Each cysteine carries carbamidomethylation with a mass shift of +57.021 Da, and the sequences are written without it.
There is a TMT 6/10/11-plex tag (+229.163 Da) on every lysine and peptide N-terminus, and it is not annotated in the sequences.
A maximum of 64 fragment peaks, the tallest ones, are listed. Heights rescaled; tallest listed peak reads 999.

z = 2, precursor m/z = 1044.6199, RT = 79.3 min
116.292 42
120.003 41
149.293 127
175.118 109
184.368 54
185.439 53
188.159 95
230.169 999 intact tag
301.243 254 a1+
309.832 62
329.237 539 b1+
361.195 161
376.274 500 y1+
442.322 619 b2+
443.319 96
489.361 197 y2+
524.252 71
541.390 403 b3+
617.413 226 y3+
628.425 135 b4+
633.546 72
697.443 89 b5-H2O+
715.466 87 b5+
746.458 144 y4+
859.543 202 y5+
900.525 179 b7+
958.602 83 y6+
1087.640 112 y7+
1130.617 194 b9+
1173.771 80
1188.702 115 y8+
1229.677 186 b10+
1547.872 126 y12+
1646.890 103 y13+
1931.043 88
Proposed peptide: VLVSSGQTEVLEQLK
Confidence in the match: 99%
PTMs: only the fixed ones; Elemental formula: C87[13C]8H164N20[15N]2O29; Calculated monoisotopic mass: 2087.2244 Da; Explained intensity: 83%; Bonds covered: 13 of 14; Measured neutral mass: 2087.225 Da

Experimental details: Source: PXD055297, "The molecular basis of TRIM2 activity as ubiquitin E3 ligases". Species in the dataset: Homo sapiens and Mus musculus. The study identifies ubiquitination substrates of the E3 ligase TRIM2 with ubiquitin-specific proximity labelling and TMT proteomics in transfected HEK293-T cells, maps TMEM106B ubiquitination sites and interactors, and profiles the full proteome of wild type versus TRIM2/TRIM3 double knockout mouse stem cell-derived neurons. Sample conditions: method: TMT isobaric labelling, high pH reversed-phase fractionation, nanoLC-MS/MS DDA; fraction: fraction 3. Proteins were subjected to digestion with trypsin. Fragmented by HCD.